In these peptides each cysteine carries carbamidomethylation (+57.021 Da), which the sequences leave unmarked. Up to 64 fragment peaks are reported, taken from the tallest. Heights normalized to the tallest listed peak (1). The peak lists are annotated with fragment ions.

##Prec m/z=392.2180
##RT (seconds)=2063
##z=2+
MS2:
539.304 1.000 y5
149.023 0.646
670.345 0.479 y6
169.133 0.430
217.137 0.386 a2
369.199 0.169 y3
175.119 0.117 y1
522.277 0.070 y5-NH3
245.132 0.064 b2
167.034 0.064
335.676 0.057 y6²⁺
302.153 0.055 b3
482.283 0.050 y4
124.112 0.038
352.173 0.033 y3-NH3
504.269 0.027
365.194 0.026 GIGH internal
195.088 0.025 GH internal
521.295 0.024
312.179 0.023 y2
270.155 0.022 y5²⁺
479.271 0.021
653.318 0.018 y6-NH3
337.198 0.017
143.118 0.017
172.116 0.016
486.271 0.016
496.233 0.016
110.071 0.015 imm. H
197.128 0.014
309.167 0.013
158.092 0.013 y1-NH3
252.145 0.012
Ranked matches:
  IMGIGHR - 99%
Modifications: none
Formula: C33H58N12O8S
Precursor mass error: -0.9 ppm
Matched intensity: 66%
Backbone bonds with an ion: 6 of 6
Organism: Homo sapiens
Precursor neutral mass: 782.421 Da

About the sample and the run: Derived from Homo sapiens. The experiment used HCD for fragmentation.